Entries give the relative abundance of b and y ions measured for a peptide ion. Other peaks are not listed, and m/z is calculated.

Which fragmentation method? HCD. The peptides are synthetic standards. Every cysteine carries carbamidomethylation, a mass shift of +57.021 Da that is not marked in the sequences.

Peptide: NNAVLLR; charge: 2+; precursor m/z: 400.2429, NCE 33
peak(175.119, 695)[y1] peak(229.093, 265)[b2] peak(288.203, 367)[y2] peak(300.130, 103)[b3] peak(401.287, 1000)[y3]
peak(500.355, 693)[y4] peak(571.393, 567)[y5] peak(685.436, 103)[y6]

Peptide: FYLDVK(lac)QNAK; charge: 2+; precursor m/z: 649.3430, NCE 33
peak(147.113, 260)[y1] peak(218.150, 112)[y2] peak(311.139, 666)[b2] peak(332.193, 300)[y3] peak(380.222, 64)[y6++]
peak(424.223, 36)[b3] peak(460.251, 267)[y4] peak(539.250, 64)[b4] peak(660.367, 621)[y5] peak(759.436, 409)[y6]
peak(874.463, 838)[y7] peak(987.547, 1000)[y8] peak(1150.610, 125)[y9]

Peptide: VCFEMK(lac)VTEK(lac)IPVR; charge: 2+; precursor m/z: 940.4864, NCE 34
peak(175.119, 297)[y1] peak(371.240, 855)[y3] peak(484.324, 170)[y4] peak(684.440, 273)[y5] peak(813.483, 232)[y6]
peak(914.531, 1000)[y7] peak(1013.599, 921)[y8] peak(1213.715, 585)[y9] peak(1344.755, 444)[y10] peak(1473.798, 266)[y11]
peak(1620.867, 250)[y12]

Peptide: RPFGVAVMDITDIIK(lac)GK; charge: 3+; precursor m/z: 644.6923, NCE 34
peak(147.113, 52)[y1] peak(204.134, 200)[y2] peak(254.161, 27)[b2] peak(314.682, 55)[b6++] peak(364.216, 114)[b7++]
peak(404.250, 628)[y3] peak(429.736, 23)[b8++] peak(458.251, 36)[b4] peak(487.250, 84)[b9++] peak(517.334, 381)[y4]
peak(557.319, 168)[b5] peak(594.316, 32)[b11++] peak(628.357, 648)[b6] peak(630.419, 189)[y5] peak(651.829, 15)[b12++]
peak(727.425, 637)[b7] peak(745.445, 332)[y6] peak(846.493, 594)[y7] peak(858.465, 157)[b8] peak(959.577, 61)[y8]
peak(973.492, 1000)[b9] peak(1074.604, 154)[y9] peak(1086.576, 72)[b10] peak(1187.624, 25)[b11] peak(1205.645, 40)[y10]
peak(1302.651, 101)[b12]

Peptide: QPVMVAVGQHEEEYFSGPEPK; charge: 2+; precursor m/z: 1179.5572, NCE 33
peak(147.113, 626)[y1] peak(226.119, 1000)[b2] peak(325.187, 645)[b3] peak(373.208, 497)[y3]

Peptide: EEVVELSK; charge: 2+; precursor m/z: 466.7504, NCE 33
peak(147.113, 879)[y1] peak(234.145, 1000)[y2] peak(259.092, 380)[b2] peak(347.229, 546)[y3] peak(457.229, 347)[b4]
peak(575.340, 641)[y5] peak(803.451, 293)[y7]